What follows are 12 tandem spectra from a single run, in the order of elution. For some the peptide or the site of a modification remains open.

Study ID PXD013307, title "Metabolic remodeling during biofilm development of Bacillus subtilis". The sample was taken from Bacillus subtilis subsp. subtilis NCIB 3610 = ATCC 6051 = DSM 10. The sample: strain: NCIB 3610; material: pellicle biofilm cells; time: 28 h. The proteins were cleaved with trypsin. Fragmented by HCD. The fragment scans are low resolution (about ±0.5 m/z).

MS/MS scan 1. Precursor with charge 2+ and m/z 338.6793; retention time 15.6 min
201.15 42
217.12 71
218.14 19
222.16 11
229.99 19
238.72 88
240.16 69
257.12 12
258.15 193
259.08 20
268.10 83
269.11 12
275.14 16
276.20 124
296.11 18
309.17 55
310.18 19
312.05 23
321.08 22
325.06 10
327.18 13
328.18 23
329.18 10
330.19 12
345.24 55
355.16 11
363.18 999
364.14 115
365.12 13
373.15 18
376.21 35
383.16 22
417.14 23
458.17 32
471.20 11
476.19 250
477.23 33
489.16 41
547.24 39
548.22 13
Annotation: no assignments
ID: no reliable match

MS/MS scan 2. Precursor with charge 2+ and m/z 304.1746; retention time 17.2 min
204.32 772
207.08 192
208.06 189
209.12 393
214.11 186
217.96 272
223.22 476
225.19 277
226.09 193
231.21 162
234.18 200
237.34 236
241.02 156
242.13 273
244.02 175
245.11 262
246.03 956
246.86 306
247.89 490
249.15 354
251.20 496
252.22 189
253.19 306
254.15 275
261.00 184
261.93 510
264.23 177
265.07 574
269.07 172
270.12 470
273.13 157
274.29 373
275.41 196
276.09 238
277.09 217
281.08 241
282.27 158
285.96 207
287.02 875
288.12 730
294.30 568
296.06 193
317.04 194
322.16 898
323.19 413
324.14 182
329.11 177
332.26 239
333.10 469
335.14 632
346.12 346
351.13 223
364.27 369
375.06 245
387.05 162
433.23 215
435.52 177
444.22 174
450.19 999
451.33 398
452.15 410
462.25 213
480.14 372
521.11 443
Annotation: no assignments
ID: no peptide assigned

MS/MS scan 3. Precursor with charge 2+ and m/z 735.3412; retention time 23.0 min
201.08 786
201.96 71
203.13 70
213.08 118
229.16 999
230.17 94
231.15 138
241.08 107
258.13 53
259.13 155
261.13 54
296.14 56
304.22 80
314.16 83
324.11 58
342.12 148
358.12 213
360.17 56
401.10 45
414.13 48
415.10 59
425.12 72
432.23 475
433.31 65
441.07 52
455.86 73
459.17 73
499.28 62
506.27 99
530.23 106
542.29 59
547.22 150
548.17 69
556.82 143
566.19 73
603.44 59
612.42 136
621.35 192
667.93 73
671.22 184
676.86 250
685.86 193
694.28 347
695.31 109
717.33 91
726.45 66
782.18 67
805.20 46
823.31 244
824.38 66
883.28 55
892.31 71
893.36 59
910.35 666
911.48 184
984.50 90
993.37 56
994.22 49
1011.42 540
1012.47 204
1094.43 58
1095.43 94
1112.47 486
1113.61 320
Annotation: no assignments
ID: unassigned

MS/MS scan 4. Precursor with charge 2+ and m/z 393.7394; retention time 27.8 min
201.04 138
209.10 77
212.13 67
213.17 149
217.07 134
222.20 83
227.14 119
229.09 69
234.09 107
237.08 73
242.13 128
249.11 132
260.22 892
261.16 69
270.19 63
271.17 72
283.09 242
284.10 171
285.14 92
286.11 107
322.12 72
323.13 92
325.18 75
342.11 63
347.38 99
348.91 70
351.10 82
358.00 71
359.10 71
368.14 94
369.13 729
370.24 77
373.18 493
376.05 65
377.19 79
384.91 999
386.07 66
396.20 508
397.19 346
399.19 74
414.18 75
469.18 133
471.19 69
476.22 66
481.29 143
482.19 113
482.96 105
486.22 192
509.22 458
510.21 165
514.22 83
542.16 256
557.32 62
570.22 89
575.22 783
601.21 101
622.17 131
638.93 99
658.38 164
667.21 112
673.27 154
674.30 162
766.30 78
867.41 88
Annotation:
* 260.22 = y2 +LK
* 373.18 = y3 +I
* 486.22 = y4 +I
* 601.21 = y5 +D
* 658.38 = y6 +G
* 414.18 = b4
* 242.13 = y2-H2O
* 283.09 = b3-H2O
* 396.20 = b4-H2O
* 509.22 = b5-H2O
* 622.17 = b6-H2O
* 384.91 = prec-H2O 2+
ID: QGDIILK, 95%

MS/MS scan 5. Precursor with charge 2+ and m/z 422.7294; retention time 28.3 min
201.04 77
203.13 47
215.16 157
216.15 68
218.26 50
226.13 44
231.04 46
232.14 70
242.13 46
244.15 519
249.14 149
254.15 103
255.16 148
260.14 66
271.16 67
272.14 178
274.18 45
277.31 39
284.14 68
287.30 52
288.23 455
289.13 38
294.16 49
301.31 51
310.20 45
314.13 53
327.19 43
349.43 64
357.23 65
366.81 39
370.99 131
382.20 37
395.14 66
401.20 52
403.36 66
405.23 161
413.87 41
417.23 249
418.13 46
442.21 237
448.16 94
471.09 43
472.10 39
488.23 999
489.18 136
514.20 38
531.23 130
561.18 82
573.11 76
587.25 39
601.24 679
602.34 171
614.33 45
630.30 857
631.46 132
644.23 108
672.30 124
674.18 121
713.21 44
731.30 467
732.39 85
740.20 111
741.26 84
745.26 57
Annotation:
* 288.23 = y2 +IR
* 417.23 = y3 +E
* 488.23 = y4 +A
* 601.24 = y5 +L
* 672.30 = y6 +A
* 244.15 = b3 +DGA
* 357.23 = b4 +L
* 271.16 = y2-NH3
* 226.13 = b3-H2O
* 418.13 = y3 isotope
* 489.18 = y4 isotope
* 602.34 = y5 isotope
ID: DGALAEIR, 80%

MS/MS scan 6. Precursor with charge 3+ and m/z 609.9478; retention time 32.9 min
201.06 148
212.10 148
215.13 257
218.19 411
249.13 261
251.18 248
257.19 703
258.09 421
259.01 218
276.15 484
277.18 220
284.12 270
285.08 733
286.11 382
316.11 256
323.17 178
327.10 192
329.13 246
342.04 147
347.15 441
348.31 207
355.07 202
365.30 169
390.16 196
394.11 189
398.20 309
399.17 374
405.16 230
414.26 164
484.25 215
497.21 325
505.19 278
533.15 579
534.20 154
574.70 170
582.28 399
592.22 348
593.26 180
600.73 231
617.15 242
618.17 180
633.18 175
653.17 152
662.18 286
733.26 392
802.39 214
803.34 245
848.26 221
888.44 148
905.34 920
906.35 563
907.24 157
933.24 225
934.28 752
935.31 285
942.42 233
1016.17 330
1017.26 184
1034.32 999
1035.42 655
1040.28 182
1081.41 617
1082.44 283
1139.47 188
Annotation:
* 390.16 = y3 +TNR
* 505.19 = y4 +D
* 633.18 = y5 +Q
* 1040.28 = y8 +DEY
* 1139.47 = y9 +V
* 276.15 = b2 +FQ
* 662.18 = b10 2+
ID: FQYIHVDEYQDTNR, 75%

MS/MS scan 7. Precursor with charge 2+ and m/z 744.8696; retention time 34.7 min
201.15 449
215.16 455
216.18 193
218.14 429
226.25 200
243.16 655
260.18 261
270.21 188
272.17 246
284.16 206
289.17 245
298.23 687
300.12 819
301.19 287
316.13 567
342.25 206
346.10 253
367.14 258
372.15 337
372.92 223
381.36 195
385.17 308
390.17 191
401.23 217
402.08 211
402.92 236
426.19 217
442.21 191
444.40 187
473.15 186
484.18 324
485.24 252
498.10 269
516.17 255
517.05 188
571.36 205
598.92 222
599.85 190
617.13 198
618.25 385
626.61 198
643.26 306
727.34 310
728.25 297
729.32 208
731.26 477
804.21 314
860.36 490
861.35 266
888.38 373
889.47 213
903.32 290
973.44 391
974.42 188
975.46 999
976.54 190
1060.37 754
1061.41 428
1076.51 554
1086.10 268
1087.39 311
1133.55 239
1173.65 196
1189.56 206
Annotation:
* 289.17 = y2 +NR
* 390.17 = y3 +T
* 618.25 = y5 +NN
* 731.26 = y6 +I
* 860.36 = y7 +E
* 973.44 = y8 +I
* 1060.37 = y9 +S
* 1173.65 = y10 +I
* 201.15 = b2 +EA
* 316.13 = b3 +D
* 516.17 = b5 +IS
* 272.17 = y2-NH3
* 498.10 = b5-H2O
* 401.23 = a4
* 861.35 = y7 isotope
* 974.42 = y8 isotope
* 1061.41 = y9 isotope
ID: EADISIEINNTNR, 95%

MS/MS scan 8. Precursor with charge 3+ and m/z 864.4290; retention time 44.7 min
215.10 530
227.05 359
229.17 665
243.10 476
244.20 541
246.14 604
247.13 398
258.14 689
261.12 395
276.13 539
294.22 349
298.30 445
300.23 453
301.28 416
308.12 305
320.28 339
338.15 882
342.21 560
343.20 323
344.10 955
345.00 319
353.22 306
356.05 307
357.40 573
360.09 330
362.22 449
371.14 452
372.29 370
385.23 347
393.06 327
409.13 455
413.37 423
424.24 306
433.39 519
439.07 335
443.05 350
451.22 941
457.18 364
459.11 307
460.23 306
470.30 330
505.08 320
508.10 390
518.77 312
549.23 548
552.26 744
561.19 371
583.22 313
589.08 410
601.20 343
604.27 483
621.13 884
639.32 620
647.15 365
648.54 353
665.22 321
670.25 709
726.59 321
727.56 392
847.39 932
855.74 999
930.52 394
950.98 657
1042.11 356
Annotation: no assignments
ID: unknown

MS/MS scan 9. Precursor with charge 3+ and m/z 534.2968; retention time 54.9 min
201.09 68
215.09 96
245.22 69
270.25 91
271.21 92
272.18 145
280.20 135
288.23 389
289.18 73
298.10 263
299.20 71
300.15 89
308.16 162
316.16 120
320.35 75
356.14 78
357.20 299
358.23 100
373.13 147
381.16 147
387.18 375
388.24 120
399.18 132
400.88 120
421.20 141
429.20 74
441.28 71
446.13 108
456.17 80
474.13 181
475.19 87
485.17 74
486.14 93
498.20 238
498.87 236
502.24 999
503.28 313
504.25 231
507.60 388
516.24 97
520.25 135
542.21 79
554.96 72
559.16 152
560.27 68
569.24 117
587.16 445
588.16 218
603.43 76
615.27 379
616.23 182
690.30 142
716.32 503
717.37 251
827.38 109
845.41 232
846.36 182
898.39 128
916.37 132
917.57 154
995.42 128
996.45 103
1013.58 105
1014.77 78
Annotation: no assignments
ID: no reliable match

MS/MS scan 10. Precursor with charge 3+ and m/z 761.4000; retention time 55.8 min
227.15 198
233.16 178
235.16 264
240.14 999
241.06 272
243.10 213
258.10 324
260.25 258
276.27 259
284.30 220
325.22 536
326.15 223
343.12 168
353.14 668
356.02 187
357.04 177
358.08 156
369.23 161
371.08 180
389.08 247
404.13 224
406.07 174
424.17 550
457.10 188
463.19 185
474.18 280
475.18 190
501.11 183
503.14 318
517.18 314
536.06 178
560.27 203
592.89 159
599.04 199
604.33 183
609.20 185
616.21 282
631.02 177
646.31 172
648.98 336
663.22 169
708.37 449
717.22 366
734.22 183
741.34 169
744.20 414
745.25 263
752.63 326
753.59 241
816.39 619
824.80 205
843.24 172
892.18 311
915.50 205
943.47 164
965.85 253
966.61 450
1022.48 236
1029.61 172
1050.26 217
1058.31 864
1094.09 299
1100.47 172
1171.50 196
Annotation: no assignments
ID: not identified

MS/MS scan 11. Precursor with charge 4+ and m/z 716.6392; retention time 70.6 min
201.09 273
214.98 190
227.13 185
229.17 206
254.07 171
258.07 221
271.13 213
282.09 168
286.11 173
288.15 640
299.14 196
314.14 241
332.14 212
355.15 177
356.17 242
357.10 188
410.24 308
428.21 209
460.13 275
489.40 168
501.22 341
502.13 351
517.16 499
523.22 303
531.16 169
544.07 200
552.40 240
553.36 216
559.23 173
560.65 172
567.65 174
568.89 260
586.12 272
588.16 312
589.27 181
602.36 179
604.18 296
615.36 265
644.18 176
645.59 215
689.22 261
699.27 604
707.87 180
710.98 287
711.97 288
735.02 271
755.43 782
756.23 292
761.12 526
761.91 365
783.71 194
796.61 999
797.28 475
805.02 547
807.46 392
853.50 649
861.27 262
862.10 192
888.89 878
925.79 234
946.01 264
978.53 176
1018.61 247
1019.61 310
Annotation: no assignments
ID: no reliable match

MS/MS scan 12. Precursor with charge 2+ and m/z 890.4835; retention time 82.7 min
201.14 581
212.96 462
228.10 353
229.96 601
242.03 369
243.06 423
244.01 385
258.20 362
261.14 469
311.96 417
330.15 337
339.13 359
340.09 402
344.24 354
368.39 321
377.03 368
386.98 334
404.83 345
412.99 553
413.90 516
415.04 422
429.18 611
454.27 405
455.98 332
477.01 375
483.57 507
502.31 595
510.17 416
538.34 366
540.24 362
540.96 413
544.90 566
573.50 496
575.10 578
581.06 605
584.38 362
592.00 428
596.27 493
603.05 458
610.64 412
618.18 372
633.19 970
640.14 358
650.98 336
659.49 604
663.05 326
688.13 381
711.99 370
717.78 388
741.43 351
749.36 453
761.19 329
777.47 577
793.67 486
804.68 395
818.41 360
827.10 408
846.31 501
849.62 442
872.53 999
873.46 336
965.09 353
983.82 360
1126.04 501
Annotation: no assignments
ID: no peptide assigned